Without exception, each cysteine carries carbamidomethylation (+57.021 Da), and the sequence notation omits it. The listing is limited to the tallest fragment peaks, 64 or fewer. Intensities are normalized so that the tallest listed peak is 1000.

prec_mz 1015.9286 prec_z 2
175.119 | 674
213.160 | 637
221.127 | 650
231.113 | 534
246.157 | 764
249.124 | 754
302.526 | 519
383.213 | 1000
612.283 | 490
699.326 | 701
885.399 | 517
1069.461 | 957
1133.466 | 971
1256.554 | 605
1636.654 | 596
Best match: FTFSNDSVTM(+15.99)DASGGDHAR
Assignment confidence: 0.90
PTMs: oxidation on M10
Chemical formula: C83H123N25O33S
Calculated monoisotopic mass: 2029.8436 Da
Mass error: -0.5 ppm
Bonds covered: 8 of 18
Observed mass: 2029.843 Da
Residues the ladder does not order: F1-T2, F3-V8, T9-M10, D11-A12, G14-D16
Fragment ions:
175.119,y1
221.127,a2
231.113,b2-H2O
246.157,y2
249.124,b2
383.213,y3
612.283,y6
699.326,y7
885.399,y9
1069.461,y11-CH4SO
1133.466,y11

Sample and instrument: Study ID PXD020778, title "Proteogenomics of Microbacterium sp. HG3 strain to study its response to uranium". The biological source of the sample is Microbacterium sp. Sample conditions: strain: HG3. Digestion protease: trypsin. Instrument | Q Exactive HF.